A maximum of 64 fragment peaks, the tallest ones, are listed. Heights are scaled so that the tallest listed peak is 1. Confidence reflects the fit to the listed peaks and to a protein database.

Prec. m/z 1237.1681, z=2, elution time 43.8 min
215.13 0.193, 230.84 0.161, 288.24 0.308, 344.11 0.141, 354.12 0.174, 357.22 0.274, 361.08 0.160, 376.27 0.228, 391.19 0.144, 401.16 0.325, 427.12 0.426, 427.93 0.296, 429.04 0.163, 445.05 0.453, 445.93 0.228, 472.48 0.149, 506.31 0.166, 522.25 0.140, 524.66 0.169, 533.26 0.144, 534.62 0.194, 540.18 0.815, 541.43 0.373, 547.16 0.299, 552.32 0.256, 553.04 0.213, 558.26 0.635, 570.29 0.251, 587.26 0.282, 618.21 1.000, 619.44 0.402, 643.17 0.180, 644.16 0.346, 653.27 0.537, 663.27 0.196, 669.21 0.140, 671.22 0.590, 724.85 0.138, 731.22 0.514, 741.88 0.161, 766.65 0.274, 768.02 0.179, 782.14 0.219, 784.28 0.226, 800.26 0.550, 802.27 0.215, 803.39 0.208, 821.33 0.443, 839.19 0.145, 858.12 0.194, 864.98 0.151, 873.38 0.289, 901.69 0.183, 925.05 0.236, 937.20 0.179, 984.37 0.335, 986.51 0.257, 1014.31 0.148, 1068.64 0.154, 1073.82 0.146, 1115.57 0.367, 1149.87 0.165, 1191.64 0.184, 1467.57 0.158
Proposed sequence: TLTEILLETTNEEIAAIAGETLK
Estimated probability: 0.99
Modified residues: none; Elemental formula: C108H185N25O40; Precursor mass error: +0.2 ppm; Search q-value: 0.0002; From protein: Uncharacterized protein, isoform B (CG18546, Q86B99); Residues: 442-464; Precursor neutral mass: 2472.322 Da; Order not shown by the fragments: T1-L2, T3-E4, E8-T9, T10-E13, G19-E20, T21-K23
Explained peaks:
- b2, 215.13
- a3, 288.24
- y3-NH3, 344.11
- y3, 361.08
- b4-H2O, 427.12
- b4, 445.05
- b5-H2O, 540.18
- y5, 547.16
- b5, 558.26
- y6, 618.21
- a6, 643.17
- b6-H2O, 653.27
- b6, 671.22
- y7, 731.22
- b7, 784.28
- y8, 802.27
- y9, 873.38
- y10, 986.51
- b9, 1014.31
- y11 or b10, 1115.57

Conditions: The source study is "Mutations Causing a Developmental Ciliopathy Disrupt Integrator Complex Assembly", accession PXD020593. Organisms in this study: Drosophila melanogaster and Homo sapiens. The digest was prepared with trypsin. Data acquired on Orbitrap Fusion. Fragments were measured at unit resolution, so match them within 0.5 m/z.